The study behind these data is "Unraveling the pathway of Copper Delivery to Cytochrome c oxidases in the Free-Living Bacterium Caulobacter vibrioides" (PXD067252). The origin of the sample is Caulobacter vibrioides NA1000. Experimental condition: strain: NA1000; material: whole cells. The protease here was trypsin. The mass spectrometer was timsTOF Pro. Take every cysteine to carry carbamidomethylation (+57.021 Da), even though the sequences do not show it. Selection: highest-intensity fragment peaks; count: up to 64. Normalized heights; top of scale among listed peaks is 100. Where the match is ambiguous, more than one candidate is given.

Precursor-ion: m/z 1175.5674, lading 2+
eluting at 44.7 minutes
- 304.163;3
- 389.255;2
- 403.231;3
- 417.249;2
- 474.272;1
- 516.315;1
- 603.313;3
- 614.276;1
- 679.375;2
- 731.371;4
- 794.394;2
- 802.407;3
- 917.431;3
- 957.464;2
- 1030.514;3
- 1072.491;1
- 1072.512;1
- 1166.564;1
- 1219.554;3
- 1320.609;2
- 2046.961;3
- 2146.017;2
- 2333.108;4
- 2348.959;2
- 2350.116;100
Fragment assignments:
y5: 403.231
y6 +L: 516.315
y7 +Y: 679.375
y8 +D: 794.394
y9 +Y: 957.464
y10 +D: 1072.491
y11 +F: 1219.554
y12 +T: 1320.609
y19: 2046.961
y20 +V: 2146.017
b3 +FGV: 304.163
b4 +I: 417.249
b5 +G: 474.272
b6 +E: 603.313
b7 +Q: 731.371
b8 +A: 802.407
b9 +D: 917.431
b10 +L: 1030.514
a4: 389.255
precursor-H2O++: 1166.564
precursor: 2350.116
First choice: FGVIGEQADLTFDYDYLGAGAK
Estimated probability: 99%
PTMs: none; Error: +1.6 ppm; Intensity explained: 94%; Cleavages seen: 16 of 21; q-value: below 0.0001; Order not fixed by the main ion series: F1-G2, G18-K22